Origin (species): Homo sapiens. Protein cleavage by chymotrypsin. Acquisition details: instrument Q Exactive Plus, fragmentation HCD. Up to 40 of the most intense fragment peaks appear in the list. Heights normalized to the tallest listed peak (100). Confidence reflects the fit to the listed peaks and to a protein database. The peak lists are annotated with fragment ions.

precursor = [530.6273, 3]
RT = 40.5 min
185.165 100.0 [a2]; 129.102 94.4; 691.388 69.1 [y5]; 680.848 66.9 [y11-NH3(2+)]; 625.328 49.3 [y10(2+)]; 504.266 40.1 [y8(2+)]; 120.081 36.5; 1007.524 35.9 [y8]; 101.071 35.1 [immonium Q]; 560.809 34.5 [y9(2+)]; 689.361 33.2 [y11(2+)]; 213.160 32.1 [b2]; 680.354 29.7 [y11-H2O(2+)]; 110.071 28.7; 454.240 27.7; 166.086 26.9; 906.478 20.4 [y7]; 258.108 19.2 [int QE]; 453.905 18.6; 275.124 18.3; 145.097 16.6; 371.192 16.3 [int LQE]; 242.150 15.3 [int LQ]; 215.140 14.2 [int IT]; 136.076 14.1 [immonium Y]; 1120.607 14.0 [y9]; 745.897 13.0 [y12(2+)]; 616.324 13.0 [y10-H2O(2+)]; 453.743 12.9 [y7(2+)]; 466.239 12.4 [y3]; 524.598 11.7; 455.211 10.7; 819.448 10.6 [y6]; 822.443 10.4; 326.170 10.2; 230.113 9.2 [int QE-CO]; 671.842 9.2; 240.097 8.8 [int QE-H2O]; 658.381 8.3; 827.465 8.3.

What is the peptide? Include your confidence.
VLQEITSQPKRQY
Probability: 99%

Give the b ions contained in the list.
b2.